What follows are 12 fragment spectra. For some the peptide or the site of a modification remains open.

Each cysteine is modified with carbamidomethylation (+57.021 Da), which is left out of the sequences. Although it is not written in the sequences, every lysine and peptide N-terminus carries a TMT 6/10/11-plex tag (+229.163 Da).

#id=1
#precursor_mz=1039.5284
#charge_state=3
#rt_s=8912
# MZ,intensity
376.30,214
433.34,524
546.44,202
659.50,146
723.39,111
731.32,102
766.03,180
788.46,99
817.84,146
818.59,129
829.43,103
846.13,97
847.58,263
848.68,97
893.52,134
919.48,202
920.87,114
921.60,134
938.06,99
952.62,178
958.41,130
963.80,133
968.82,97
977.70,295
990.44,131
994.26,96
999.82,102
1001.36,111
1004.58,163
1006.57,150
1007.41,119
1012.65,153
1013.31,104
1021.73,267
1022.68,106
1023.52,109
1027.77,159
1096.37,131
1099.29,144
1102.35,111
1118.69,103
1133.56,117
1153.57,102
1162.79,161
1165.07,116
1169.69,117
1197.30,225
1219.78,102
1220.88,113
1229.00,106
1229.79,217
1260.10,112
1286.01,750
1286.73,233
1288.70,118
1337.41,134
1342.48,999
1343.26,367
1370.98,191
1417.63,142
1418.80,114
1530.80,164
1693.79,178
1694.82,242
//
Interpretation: ENNLEECGLELYFIQDMEILGK at M+1 (confidence 95%)
Identified fragments:
mz,ion
376.30,y1
433.34,y2
546.44,y3
659.50,y4
766.03,b11++
788.46,y5
829.43,b5
847.58,b12++
919.48,y6
920.87,b13++
958.41,b6
977.70,b14++
999.82,y15++
1099.29,b16++
1162.79,y8
1229.00,b18++
1286.01,b19++
1288.70,b9
1342.48,b20++
1417.63,b10
1418.80,b10 M+1
1530.80,b11
1693.79,b12

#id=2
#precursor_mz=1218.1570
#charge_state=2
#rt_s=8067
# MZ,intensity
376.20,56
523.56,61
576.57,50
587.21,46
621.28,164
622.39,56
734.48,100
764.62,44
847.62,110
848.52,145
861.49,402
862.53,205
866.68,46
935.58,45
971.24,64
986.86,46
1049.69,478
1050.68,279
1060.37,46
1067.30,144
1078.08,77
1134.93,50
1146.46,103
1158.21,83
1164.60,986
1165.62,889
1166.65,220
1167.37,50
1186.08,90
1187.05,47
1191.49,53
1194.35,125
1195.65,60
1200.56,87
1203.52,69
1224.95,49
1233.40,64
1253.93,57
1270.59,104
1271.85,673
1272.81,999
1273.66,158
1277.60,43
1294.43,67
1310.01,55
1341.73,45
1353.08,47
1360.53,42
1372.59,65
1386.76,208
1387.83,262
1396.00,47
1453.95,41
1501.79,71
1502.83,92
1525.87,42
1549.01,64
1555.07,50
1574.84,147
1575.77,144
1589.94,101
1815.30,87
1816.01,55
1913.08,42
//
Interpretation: IYDILSDN[+0.9840]GPQQPSTTVK (confidence 98%)
Identified fragments:
mz,ion
376.20,y1
576.57,y3
621.28,b3
622.39,b3 M+1
734.48,b4
764.62,y5
847.62,b5
861.49,y6
862.53,y6 M+1
1049.69,b7
1050.68,b7 M+1
1146.46,b8-H2O
1164.60,b8
1165.62,b8 M+1
1203.52,b9-H2O
1253.93,y10-H2O
1271.85,y10
1386.76,y11
1501.79,y12
1574.84,b12
1575.77,b12 M+1
1815.30,y15
1913.08,y16-NH3

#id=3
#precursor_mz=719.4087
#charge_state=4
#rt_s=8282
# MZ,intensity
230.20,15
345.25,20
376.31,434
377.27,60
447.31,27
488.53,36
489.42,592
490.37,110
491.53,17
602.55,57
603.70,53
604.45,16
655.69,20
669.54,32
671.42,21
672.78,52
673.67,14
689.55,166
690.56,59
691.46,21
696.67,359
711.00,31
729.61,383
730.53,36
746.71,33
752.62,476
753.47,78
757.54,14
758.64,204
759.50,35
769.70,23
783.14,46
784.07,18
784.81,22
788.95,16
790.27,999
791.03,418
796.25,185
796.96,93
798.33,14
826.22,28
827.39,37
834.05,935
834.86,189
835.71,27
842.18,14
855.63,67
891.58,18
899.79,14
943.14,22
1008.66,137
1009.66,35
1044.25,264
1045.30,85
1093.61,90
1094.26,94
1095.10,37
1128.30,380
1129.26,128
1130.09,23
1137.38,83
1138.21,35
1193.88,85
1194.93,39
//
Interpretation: IIQAN[+0.9840]GYSFINIEHGQAVSLLK (confidence 85%) or IIQ[+0.9840]ANGYSFINIEHGQAVSLLK (confidence 5%)
Localization is not certain.
Identified fragments, assuming the first:
mz,ion
345.25,y4++
376.31,y1
377.27,y1 M+1
489.42,y2
490.37,y2 M+1
602.55,y3
671.42,y4-H2O
689.55,y4
690.56,y4 M+1
752.62,b5-H2O
769.70,y12++
783.14,b12++
826.22,y13++
827.39,b6
943.14,y15++
1008.66,b16++
1044.25,b17++ or y17-H2O++
1093.61,b18++
1128.30,b19-H2O++
1137.38,b19++ or y19-H2O++
1193.88,b20++

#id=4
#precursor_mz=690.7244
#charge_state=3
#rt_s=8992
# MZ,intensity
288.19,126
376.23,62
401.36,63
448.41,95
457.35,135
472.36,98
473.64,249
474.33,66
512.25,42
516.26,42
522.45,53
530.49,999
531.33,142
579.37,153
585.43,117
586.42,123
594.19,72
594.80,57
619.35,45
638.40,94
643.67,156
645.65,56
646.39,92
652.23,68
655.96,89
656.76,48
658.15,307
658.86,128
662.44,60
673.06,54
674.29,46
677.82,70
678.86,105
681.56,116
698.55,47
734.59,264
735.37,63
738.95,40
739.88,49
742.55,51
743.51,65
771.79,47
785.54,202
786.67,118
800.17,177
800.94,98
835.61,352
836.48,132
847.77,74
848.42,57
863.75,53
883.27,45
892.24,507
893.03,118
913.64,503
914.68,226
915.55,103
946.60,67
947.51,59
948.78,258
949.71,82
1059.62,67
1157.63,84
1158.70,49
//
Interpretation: AVVYS[+79.9663]NTIQSIIAIIR (confidence 80%) or AVVYSNT[+79.9663]IQSIIAIIR (confidence 20%)
Localization is not certain.
Identified fragments, assuming the first:
mz,ion
288.19,y2
401.36,y3
448.41,y8-H2O++
457.35,y8++
472.36,y4
530.49,b8-H3PO4++
579.37,b8++
585.43,y5
643.67,b9++
655.96,y12-H3PO4++
658.15,precursor-H3PO4+++
662.44,b4
677.82,b10-H2O++
681.56,y6-NH3
698.55,y6
734.59,b11-H2O++
743.51,b11++
785.54,y7
800.17,b12++
835.61,b13++
892.24,b14++
913.64,y8
914.68,y8 M+1
946.60,b7-H3PO4
948.78,b15++
1059.62,b8-H3PO4
1157.63,b8
1158.70,b8 M+1

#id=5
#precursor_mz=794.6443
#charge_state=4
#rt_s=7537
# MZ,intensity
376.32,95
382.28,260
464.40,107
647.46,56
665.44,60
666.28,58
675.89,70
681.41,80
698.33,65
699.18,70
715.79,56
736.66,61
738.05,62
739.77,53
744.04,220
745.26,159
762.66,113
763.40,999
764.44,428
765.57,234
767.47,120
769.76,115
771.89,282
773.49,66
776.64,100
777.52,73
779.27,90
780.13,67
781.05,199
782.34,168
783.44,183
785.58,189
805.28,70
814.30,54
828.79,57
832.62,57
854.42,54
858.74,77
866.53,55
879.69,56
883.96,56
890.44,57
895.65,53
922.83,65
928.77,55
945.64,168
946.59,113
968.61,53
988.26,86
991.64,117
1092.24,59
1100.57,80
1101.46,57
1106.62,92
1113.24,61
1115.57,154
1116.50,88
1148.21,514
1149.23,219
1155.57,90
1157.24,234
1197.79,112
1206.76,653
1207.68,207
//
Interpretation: QLPITYPSAEEDLASHEDSVPSAMTTR at M+1 (confidence 90%)
Identified fragments:
mz,ion
382.28,y7++
681.41,b4
744.04,y21+++
763.40,y7
764.44,y7 M+1
782.34,b5
879.69,b14++
945.64,b6
946.59,b6 M+1
988.26,y18++
991.64,b16++
1106.62,y21-H2O++
1115.57,y21++
1148.21,b19-H2O++
1157.24,b19++
1206.76,b20++

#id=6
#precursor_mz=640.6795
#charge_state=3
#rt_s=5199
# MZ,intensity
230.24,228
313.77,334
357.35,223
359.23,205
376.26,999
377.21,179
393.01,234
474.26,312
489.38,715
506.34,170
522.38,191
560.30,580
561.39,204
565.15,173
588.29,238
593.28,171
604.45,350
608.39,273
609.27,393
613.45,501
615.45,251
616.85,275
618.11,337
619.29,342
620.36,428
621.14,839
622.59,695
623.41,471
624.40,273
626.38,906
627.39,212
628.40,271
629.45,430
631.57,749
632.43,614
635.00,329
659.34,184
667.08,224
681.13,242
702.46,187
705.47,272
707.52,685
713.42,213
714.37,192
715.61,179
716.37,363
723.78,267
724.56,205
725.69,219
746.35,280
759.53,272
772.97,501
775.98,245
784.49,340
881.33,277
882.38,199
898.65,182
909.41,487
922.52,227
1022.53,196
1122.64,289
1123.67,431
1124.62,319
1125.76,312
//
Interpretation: EN[+0.9840]NTGYINASHIK (confidence 85%) or ENN[+0.9840]TGYINASHIK (confidence 15%)
Localization is not certain.
Identified fragments, assuming the first:
mz,ion
313.77,y3++
357.35,y4++
359.23,b1
376.26,y1
377.21,y1 M+1
474.26,b2
489.38,y2
506.34,y7++
560.30,a3
588.29,b3
604.45,b9++
608.39,y3-H2O
616.85,y9++
626.38,y3
627.39,y3 M+1
635.00,precursor-H2O+++
667.08,y10++
707.52,b11-H2O++
713.42,y4
716.37,b11++
723.78,y11++
746.35,b5
772.97,b12++
784.49,y5
898.65,y6
909.41,b6
1022.53,b7

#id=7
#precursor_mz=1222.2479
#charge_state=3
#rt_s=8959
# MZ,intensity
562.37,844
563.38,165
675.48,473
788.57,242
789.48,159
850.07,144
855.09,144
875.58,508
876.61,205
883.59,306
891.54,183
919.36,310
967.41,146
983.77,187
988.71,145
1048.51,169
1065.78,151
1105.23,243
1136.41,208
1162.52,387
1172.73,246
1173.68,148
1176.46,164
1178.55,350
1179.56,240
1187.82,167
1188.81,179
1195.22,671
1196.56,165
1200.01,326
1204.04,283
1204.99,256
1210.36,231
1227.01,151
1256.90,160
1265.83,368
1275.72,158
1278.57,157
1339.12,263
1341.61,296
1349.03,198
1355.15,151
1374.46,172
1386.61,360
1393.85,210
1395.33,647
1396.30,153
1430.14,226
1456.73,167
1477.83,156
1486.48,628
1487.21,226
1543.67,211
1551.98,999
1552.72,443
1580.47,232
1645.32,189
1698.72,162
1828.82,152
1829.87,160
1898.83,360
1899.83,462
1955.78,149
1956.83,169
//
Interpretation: AGQSSEEEMYN[+0.9840]NEEAGPAFEEFLSLIGEK (confidence 55%) or AGQSSEEEMYNN[+0.9840]EEAGPAFEEFLSLIGEK (confidence 20%) or AGQ[+0.9840]SSEEEMYNNEEAGPAFEEFLSLIGEK (confidence 10%) or something unlisted (confidence 15%)
Localization is not certain.
Identified fragments, assuming the first:
mz,ion
562.37,y3
563.38,y3 M+1
675.48,y4
788.57,y5
855.09,y13++
875.58,y6
876.61,y6 M+1
883.59,y14++
919.36,y15++
983.77,y16++
988.71,y7
1048.51,y17++
1105.23,y18++
1136.41,b19++
1162.52,y19++
1178.55,b9
1179.56,b9 M+1
1265.83,b21++
1339.12,b22++
1341.61,b10
1374.46,y22++
1386.61,b23-H2O++
1393.85,y10
1456.73,b11
1551.98,b26++
1645.32,b28++ or y27-H2O++
1828.82,b14
1829.87,b14 M+1
1899.83,b15

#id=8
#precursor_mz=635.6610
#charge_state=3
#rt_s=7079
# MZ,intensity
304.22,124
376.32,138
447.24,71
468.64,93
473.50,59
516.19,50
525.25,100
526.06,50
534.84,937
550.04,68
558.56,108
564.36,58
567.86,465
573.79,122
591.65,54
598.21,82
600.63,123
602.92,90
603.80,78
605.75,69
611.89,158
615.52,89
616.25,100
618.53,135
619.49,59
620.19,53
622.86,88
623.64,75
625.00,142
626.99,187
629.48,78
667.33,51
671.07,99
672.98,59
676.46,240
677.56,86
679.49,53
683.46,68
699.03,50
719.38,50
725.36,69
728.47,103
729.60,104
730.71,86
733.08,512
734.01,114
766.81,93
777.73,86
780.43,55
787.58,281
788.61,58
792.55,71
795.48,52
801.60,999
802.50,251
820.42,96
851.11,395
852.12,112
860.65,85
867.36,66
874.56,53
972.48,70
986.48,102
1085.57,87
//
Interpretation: NVEGVEEVHELHVW (confidence 99%)
Specificity: one end was not made by the enzyme
Identified fragments:
mz,ion
304.22,y2
525.25,y8++
567.86,b13+++
602.92,b9-H2O++
611.89,b9++
629.48,b4
676.46,b10++
683.46,y5
728.47,b5
733.08,b11++
801.60,b12++
820.42,y6
851.11,b13++
986.48,b7
1085.57,b8

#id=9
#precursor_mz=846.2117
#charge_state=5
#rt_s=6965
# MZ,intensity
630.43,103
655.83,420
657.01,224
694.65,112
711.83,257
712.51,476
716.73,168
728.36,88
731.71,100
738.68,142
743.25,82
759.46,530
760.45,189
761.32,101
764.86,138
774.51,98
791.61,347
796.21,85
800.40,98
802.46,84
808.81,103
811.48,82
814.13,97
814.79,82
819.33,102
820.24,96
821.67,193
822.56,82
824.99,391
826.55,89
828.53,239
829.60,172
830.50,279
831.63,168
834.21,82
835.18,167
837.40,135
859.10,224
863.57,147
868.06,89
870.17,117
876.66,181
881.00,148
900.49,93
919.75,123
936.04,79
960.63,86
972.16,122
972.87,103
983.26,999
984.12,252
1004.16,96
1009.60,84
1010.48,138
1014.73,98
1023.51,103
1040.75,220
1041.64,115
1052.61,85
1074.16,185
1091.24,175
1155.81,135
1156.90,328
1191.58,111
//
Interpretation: TLSVEPSQQLDTASTEETDPETSQPEPN[+0.9840]RPSELDLR (confidence 45%) or TLSVEPSQQLDTASTEETDPETSQPEPNRPSELDLR at M+1 (confidence 15%) or TLSVEPSQQLDTASTEETDPETSQ[+0.9840]PEPNRPSELDLR (confidence 10%) or something unlisted (confidence 30%)
Identified fragments, assuming the first:
mz,ion
630.43,b4
712.51,y12++
759.46,b5
760.45,b5 M+1
1074.16,b18++
1156.90,y31+++

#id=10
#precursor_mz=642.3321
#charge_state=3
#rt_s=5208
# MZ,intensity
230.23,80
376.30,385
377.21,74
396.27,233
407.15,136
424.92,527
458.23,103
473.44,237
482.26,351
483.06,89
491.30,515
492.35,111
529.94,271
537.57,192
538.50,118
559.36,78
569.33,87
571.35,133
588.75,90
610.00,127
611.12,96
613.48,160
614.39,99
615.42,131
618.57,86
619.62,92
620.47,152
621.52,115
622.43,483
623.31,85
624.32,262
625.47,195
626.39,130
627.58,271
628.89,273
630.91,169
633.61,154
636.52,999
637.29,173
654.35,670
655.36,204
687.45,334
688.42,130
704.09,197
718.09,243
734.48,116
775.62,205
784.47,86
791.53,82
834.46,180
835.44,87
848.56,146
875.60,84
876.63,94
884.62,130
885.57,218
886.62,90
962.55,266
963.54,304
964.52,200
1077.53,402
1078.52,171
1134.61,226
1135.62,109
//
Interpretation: VETQFQN[+0.9840]GHYDK (confidence 95%)
Identified fragments:
mz,ion
376.30,y1
377.21,y1 M+1
396.27,y4++
424.92,y5++
458.23,b2
491.30,y2
492.35,y2 M+1
559.36,b3
654.35,y3
655.36,y3 M+1
687.45,b4
688.42,b4 M+1
718.09,b10++
734.48,y10++
775.62,b11++
791.53,y4
834.46,b5
835.44,b5 M+1
848.56,y5
962.55,b6
963.54,y6
964.52,y6 M+1
1077.53,b7
1078.52,b7 M+1
1134.61,b8
1135.62,b8 M+1

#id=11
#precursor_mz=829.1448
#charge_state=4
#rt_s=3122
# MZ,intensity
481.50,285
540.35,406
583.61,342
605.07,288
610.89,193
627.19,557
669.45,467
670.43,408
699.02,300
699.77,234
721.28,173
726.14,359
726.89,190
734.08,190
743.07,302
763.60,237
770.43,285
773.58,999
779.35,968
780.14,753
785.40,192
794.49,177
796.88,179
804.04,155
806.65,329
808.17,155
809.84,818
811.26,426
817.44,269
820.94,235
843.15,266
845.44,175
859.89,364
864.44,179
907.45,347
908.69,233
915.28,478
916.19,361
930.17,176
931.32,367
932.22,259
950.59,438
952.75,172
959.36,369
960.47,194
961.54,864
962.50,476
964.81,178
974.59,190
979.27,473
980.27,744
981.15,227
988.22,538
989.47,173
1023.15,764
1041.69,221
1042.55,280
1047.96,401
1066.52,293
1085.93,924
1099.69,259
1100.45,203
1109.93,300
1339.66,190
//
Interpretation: none found

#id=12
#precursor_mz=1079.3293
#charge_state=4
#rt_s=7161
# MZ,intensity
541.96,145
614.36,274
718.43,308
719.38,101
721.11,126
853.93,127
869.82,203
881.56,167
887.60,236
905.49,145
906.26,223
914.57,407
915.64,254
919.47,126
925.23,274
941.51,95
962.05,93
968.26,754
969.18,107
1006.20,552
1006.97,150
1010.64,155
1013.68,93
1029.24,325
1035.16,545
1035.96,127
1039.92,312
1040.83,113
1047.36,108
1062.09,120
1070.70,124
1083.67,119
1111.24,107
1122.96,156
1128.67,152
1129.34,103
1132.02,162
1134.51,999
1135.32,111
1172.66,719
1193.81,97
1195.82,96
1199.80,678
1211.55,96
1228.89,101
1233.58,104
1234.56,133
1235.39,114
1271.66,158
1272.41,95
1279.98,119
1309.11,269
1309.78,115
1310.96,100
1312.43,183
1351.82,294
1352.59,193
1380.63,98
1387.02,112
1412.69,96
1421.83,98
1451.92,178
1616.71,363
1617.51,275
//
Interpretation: RVEIQMPKPAEAPTAPSPAQTLENSEPAPVSQLQSR at M+1 (confidence 55%) or RVEIQ[+0.9840]MPKPAEAPTAPSPAQTLENSEPAPVSQLQSR (confidence 25%) or something unlisted (confidence 20%)
Identified fragments, assuming the first:
mz,ion
541.96,y10++
614.36,b3 or y5-NH3
718.43,y6
719.38,y6 M+1
721.11,b8++
869.82,b11++
914.57,y8
915.64,y8 M+1
925.23,b22+++
968.26,b23+++
1006.20,b24+++
1035.16,b25+++
1039.92,b15++
1083.67,b7
1132.02,b17++
1199.80,b30+++
1211.55,y11
1279.98,b20++ or y25-H2O++
1387.02,b22++
1412.69,y13
1616.71,b26++

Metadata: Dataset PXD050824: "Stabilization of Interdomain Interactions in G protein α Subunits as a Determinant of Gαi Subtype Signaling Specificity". The sample comes from Homo sapiens. Enzymatic digestion was performed using trypsin. Fragmentation: CID; instrument: Orbitrap Fusion. Fragment masses are of low resolution, good to about 0.5 m/z.